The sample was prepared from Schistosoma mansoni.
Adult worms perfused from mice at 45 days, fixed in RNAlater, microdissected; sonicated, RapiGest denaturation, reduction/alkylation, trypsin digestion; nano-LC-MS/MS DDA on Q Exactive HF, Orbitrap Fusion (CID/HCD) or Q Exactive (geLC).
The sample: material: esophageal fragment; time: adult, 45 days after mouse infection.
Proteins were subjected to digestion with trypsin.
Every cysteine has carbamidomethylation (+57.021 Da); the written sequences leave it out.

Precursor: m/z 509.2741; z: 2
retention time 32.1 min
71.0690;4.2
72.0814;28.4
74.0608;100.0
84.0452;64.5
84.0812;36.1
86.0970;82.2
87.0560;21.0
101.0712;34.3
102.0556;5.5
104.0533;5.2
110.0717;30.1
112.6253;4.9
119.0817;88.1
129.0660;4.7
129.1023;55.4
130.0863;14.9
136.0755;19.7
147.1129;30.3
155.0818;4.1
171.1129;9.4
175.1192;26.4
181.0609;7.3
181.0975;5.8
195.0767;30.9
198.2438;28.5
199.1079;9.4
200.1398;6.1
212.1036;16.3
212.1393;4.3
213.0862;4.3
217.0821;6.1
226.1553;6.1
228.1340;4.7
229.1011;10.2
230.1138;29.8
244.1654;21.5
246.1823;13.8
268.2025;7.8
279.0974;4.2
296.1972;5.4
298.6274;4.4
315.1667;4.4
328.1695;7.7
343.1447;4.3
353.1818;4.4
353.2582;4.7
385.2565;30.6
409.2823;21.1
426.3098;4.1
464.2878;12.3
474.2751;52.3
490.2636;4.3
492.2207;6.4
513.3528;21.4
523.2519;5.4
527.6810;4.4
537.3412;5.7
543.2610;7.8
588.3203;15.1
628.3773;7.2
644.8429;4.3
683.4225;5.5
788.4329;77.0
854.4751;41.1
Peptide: TQSLNPMVK [0.99]
Elemental formula: C43H76N12O14S | Error: +1.2 ppm | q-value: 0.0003 | Protein: SUMO-activating enzyme subunit 1 (G4VBY2) | Residues: 99-107 | Species: Schistosoma mansoni | Measured neutral mass: 1016.534 Da
Interpreted peaks: a1+ = 74.0608, imm. L/I = 86.0970, y7+ = 788.4329, imm. Q-NH3 = 84.0452, y1-H2O+ = 129.1023, y4+ = 474.2751, imm. K-NH3 = 84.0812, imm. Q = 101.0712, y1+ = 147.1129, b2+ = 230.1138, imm. V = 72.0814, imm. N = 87.0560, b2-H2O+ = 212.1036, y5+ = 588.3203, y1-NH3+ = 130.0863, y2+ = 246.1823, PMV internal = 328.1695, imm. M = 104.0533, SLN internal = 315.1667, NPM internal = 343.1447, b2-NH3+ = 213.0862